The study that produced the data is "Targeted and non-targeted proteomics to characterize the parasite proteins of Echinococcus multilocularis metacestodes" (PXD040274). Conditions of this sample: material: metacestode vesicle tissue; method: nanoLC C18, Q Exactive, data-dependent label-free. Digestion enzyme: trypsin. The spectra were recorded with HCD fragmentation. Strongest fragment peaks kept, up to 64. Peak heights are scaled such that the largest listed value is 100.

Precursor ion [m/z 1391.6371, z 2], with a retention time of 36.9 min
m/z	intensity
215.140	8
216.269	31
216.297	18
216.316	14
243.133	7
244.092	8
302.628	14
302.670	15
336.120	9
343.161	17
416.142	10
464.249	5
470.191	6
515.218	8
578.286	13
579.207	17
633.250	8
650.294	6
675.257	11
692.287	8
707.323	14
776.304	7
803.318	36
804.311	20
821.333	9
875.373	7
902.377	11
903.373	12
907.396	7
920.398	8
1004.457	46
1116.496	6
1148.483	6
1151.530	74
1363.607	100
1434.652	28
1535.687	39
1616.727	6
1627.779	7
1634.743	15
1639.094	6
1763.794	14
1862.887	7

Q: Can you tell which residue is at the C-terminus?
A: R (arginine).

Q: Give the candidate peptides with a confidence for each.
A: ELYGDNEVVEVTAPDFPAEENSTTR
P(correct): 99%

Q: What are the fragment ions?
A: 1363.61 (y12), 1151.53 (y10), 1004.46 (y9), 1535.69 (y14), 803.32 (b7-H2O), 1434.65 (y13), 804.31 (b7-NH3), 343.16 (int(NEV)), 1634.74 (y15), 1763.79 (y16), 707.32 (y6), 578.29 (y5), 903.37 (b8-NH3), 675.26 (b6-NH3), 902.38 (b8-H2O), 416.14 (int(GDNE)), 336.12 (int(YGD)), 821.33 (b7), 244.09 (int(NE)), 920.40 (b8), 215.14 (a2), 692.29 (b6), 907.40 (y8), 1862.89 (y17), 243.13 (b2), 1616.73 (y15-H2O), 464.25 (y4)

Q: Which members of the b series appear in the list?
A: b2, b6, b7 and b8.

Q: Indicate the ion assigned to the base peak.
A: Peak at m/z 1363.607, assigned y12: the last 12 residues (PDFPAEENSTTR), charge 1+.

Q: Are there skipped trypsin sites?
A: No missed sites.